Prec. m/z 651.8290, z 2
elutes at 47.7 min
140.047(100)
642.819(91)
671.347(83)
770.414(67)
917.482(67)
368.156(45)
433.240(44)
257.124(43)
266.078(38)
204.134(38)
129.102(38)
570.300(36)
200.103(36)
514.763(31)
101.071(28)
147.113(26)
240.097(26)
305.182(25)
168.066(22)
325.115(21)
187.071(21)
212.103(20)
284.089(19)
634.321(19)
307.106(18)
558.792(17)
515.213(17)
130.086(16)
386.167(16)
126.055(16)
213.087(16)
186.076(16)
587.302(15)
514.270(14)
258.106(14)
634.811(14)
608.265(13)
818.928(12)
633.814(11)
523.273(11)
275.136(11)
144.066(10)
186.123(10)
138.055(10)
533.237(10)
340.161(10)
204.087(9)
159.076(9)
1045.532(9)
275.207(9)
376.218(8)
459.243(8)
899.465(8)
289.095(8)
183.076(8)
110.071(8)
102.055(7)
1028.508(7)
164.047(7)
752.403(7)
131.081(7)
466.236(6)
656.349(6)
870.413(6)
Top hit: EGAQFVTHGATGK (probable, 90%)
PTMs: none | Chemical formula: C56H87N17O19 | Calculated mass: 1301.6364 Da | Bonds covered: 12 of 12 | Species: Nematostella vectensis | Precursor neutral mass: 1301.643 Da | Residues whose order the peaks leave open: none
Fragment matches:
imm. Q: 101.071
a1: 102.055
imm. H: 110.071
y1-18: 129.102
y1-17: 130.086
y1: 147.113
a2: 159.076
y2-18: 186.123
b2: 187.071
internal AQ: 200.103
y2: 204.134
b3-18: 240.097
internal GAQ: 257.124
b3: 258.106
y3: 305.182
b4-18: 368.156
y4: 376.218
b4: 386.167
y5: 433.240
y9^2: 459.243
y10-18^2: 514.270
y10-17^2: 514.763
y10^2: 523.273
b5: 533.237
y11^2: 558.792
y6: 570.300
y12^2: 587.302
parent-18^2: 642.819
y7: 671.347
y8-18: 752.403
y8: 770.414
b8: 870.413
y9-18: 899.465
y9: 917.482
y10-17: 1028.508
y10: 1045.532

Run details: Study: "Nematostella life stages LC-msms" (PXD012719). Taxon: Nematostella vectensis. Protein cleavage by trypsin. Acquisition: HCD on Q Exactive.